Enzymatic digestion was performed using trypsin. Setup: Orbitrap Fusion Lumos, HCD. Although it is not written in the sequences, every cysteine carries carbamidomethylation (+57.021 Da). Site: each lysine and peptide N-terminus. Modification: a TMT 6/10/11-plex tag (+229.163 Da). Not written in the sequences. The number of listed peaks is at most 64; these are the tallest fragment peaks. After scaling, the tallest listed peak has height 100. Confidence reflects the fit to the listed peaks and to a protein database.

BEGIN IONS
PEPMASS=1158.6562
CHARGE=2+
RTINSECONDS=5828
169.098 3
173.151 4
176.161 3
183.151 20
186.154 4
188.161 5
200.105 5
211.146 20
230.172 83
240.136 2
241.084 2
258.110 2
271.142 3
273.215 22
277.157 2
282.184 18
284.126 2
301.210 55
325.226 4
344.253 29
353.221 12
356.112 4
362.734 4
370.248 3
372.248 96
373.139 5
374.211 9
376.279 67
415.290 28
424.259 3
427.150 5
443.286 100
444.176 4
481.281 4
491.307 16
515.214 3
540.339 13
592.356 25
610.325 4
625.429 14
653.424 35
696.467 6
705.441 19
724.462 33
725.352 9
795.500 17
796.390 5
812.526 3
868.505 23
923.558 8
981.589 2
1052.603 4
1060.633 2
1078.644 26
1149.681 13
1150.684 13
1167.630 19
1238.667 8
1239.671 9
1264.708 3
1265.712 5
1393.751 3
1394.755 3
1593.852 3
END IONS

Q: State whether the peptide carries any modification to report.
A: No reportable modification.

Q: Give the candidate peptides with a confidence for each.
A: AAAPLAAQEDAPIYLTDK
Certainty: 99%
Alternative assignments: n/a

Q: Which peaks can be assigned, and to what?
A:
169.098: int(AP)
183.151: int(PL-CO)
200.105: int(AQ)
211.146: int(PL)
230.172: intact tag
240.136: int(AAP)
258.110: int(QE)
271.142: int(AAQ)
273.215: a1
277.157: int(IY)
282.184: int(APL)
284.126: int(DAP)
301.210: b1
344.253: a2
353.221: int(AAPL)
372.248: b2
373.139: int(QED)
374.211: int(PIY)
376.279: y1
415.290: a3
443.286: b3
444.176: int(AQED)
481.281: int(PLAAQ)
491.307: y2
540.339: b4
592.356: y3
610.325: int(PLAAQE)
625.429: a5
653.424: b5
696.467: a6
705.441: y4
724.462: b6
795.500: b7
868.505: y5
923.558: b8
981.589: y6
1052.603: b9
1060.633: y7-H2O
1078.644: y7
1149.681: y8
1150.684: y8 13C
1167.630: b10
1238.667: b11
1239.671: b11 13C
1264.708: y9
1265.712: y9 13C
1393.751: y10
1394.755: y10 13C
1593.852: b14-H2O

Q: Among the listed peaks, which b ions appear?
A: b1, b2, b3, b4, b5, b6, b7, b8, b9, b10 and b11.

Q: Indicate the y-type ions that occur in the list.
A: y1, y2, y3, y4, y5, y6, y7, y8, y9 and y10.